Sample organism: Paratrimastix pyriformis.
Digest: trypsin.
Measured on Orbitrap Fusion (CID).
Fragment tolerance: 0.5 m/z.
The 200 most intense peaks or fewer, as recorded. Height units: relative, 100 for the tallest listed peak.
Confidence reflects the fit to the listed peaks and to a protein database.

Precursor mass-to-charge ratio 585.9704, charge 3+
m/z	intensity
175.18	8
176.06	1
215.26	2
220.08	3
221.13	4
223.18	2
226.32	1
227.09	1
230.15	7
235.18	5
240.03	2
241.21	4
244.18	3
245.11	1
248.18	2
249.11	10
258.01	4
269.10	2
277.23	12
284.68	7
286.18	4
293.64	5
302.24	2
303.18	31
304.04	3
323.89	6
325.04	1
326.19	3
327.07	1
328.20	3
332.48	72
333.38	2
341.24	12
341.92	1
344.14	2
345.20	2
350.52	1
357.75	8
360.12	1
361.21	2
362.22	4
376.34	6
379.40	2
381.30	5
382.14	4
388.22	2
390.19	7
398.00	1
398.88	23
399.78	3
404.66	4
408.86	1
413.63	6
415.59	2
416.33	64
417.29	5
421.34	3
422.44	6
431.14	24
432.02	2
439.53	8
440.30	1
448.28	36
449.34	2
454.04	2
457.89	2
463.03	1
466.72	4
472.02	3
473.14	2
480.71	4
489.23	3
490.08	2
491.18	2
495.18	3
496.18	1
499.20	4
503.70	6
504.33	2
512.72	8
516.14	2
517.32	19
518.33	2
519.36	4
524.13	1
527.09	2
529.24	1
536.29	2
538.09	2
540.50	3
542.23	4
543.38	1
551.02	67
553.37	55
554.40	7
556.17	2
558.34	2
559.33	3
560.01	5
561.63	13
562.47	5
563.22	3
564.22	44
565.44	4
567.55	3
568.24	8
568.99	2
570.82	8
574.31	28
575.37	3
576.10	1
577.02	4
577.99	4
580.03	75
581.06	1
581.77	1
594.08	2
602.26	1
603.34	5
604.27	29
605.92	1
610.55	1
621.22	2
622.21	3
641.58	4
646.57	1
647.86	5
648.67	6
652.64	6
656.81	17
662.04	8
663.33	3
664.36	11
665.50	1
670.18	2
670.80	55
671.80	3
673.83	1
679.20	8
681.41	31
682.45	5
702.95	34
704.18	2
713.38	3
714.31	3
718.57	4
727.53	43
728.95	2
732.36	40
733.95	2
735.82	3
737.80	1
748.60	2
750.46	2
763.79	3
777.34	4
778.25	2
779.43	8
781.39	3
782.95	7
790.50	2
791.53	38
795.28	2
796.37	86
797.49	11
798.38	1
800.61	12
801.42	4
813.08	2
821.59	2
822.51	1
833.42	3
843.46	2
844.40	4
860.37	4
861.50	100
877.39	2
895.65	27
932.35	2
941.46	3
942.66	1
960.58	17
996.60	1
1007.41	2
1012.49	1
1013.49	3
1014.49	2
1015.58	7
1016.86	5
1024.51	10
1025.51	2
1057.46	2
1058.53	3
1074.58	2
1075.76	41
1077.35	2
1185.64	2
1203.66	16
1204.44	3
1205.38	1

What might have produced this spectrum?
  [TMT6plex]-WTSQEVDQHLQR (almost certain, 99%)

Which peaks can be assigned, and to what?
b(5) (861.50); y(6) (796.37); parent-18^3+ (580.03); y(3) or b(1) (416.33); y(4) (553.37); y(11)^2+ or b(9)^2+ (670.80); b(10)^2+ (727.53); b(4) (732.36); b(11)^2+ (791.53); y(7)^2+ (448.28); y(5) (681.41); y(2) (303.18); b(3) (604.27); y(7) (895.65); y(6)^2+ (398.88); b(2) (517.32); b(6) (960.58); b(8) (1203.66); y(4)^2+ (277.23); y(5)^2+ (341.24); y(5)-17 (664.36); y(6) iso1 (797.49); y(8) (1024.51); b(9)-18^2+ or y(11)-18^2+ (662.04); y(6)-17 (779.43); y(1) (175.18); y(4) iso1 (554.40); y(5) iso1 (682.45); b(2) iso1 (518.33); b(5)-18 (843.46); y(8) iso1 (1025.51); y(5)-17 iso1 (665.50)

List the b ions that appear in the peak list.
b2, b3, b4, b5, b6, b8, b10 and b11.

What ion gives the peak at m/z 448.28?
The ion at m/z 448.28 is y(7)^2+, corresponding to the last 7 residues (VDQHLQR), charge 2+.